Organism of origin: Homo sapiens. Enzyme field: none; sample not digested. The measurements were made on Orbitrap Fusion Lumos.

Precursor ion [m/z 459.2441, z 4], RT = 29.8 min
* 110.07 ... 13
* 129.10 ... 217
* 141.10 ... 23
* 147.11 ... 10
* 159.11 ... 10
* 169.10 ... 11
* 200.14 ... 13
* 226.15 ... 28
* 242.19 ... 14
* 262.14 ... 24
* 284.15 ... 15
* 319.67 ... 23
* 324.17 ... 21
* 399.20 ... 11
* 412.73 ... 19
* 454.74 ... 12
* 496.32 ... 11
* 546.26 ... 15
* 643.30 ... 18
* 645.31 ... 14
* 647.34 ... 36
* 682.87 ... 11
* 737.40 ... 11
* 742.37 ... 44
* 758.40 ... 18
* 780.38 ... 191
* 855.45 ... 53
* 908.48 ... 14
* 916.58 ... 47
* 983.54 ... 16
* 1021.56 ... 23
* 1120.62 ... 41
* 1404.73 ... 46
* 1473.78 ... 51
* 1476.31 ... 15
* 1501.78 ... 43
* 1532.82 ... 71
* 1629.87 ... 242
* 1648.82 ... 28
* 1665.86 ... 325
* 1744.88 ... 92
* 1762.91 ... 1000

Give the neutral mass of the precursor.
Result 1832.947 Da; calc: (m/z − 1.00728) × 4.

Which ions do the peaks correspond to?
  262.14 y2+
  399.20 y3+
  546.26 y4+
  780.38 y6+
  908.48 y7+
  454.74 y7++
  1021.56 y8+
  1120.62 y9+
  1665.86 y14+
  1762.91 y15+
  169.10 b2+
  1648.82 y14-NH3+
  141.10 a2+
  226.15 internal KP
  242.19 internal LK
  643.30 internal PSRNGM
  647.34 internal PHFHK
  110.07 immonium H

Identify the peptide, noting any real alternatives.
APSRNGMVLKPHFHKD - 99%

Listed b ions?
b2.

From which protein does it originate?
Large ribosomal subunit protein eL13 (RPL13, P26373), residues 2 to 17.

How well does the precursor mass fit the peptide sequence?
The mass error is +0.3 ppm, as the calculated m/z is 459.2440.